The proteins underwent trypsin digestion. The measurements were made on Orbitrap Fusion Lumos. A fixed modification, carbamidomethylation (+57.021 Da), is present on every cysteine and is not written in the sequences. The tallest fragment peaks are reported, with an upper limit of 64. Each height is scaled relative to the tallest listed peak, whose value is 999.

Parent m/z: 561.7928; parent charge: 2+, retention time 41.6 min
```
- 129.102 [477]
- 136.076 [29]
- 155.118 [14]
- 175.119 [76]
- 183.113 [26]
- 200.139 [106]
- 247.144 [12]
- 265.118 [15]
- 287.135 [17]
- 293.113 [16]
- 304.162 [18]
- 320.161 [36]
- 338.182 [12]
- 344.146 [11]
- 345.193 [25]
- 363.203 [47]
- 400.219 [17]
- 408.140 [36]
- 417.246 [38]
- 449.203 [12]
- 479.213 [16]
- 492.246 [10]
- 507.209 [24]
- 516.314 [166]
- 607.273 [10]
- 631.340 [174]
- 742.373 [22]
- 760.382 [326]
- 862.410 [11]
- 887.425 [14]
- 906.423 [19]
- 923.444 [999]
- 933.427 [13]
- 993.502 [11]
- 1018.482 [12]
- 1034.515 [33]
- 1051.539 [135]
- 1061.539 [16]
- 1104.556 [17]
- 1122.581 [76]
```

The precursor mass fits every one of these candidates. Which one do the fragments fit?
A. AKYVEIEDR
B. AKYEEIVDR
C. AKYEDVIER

Option C.

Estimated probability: 99%
Identified fragments: 136.076 [immonium Y] | 175.119 [y1] | 183.113 [b2-NH3] | 200.139 [b2] | 265.118 [internal YE-CO] | 287.135 [y2-NH3] | 293.113 [internal YE] | 304.162 [y2] | 344.146 [internal EDV] | 345.193 [b3-H2O] | 363.203 [b3] | 400.219 [y3-NH3] | 408.140 [internal YED] | 417.246 [y3] | 492.246 [b4] | 507.209 [internal YEDV] | 516.314 [y4] | 607.273 [b5] | 631.340 [y5] | 742.373 [y6-H2O] | 760.382 [y6] | 906.423 [y7-NH3] | 923.444 [y7] | 1034.515 [y8-NH3] | 1051.539 [y8] | 1122.581 [prec]